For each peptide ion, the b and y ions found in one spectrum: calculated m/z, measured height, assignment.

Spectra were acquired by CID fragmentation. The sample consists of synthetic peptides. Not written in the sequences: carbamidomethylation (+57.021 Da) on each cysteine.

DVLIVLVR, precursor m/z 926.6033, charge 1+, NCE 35
(811.576,100) = y7
(752.492,4) = b7
(712.508,4) = y6
(653.423,12) = b6
(599.424,2) = y5
(540.339,22) = b5
(486.340,3) = y4
(441.271,21) = b4
(387.271,2) = y3
(328.187,17) = b3
(274.187,1) = y2

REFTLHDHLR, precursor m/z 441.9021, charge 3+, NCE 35
(1167.591,1) = y9
(1036.496,1) = b8
(899.437,7) = b7
(891.480,1) = y7
(790.432,1) = y6
(784.410,5) = b6
(677.348,19) = y5
(647.351,93) = b5
(584.299,9) = y9++
(575.294,15) = b9++
(540.289,92) = y4
(534.267,26) = b4
(519.778,10) = y8++
(518.752,17) = b8++
(450.222,37) = b7++
(446.243,1) = y7++
(433.219,70) = b3
(425.262,100) = y3
(395.720,13) = y6++
(392.709,30) = b6++
(339.178,72) = y5++
(324.179,4) = b5++
(288.203,9) = y2
(286.151,6) = b2
(270.648,11) = y4++
(267.637,3) = b4++
(217.113,3) = b3++
(213.135,7) = y3++
(175.119,19) = y1

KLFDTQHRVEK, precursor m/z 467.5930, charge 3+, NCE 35
(1026.548,1) = b8
(1012.517,1) = y8
(897.490,1) = y7
(796.442,1) = y6
(733.388,1) = b6
(668.384,4) = y5
(636.838,100) = y10++
(627.833,46) = b10++
(605.329,2) = b5
(580.296,58) = y9++
(563.312,5) = b9++
(531.325,2) = y4
(513.778,3) = b8++
(506.762,7) = y8++
(504.282,20) = b4
(449.249,80) = y7++
(435.727,1) = b7++
(389.255,1) = b3
(375.224,2) = y3
(334.696,1) = y5++
(276.155,2) = y2
(266.166,1) = y4++
(252.644,1) = b4++
(242.186,2) = b2
(195.131,1) = b3++
(147.113,2) = y1

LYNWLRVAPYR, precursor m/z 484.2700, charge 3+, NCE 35
(1016.568,1) = b8
(945.531,1) = b7
(874.526,1) = y7
(846.462,1) = b6
(690.361,1) = b5
(669.359,25) = y10++
(638.846,1) = b10++
(605.341,3) = y5
(587.828,100) = y9++
(577.277,1) = b4
(557.314,1) = b9++
(530.806,6) = y8++
(508.787,8) = b8++
(506.272,2) = y4
(473.269,3) = b7++
(437.767,5) = y7++
(435.235,12) = y3
(423.735,4) = b6++
(391.198,1) = b3
(381.224,2) = y6++
(338.182,1) = y2
(303.174,1) = y5++
(277.155,6) = b2
(253.640,1) = y4++
(218.121,1) = y3++
(175.119,1) = y1

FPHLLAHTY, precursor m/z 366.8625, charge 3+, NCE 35
(854.452,1) = y7
(717.393,2) = y6
(679.393,1) = b6
(608.355,1) = b5
(604.309,7) = y5
(495.271,5) = b4
(491.225,15) = y4
(476.256,100) = y8++
(459.253,12) = b8++
(427.730,5) = y7++
(420.188,1) = y3
(408.729,23) = b7++
(382.187,13) = b3
(359.200,8) = y6++
(304.681,4) = b5++
(302.658,2) = y5++
(283.129,15) = y2
(248.139,3) = b4++
(246.116,1) = y4++
(245.128,1) = b2
(191.597,1) = b3++
(182.081,8) = y1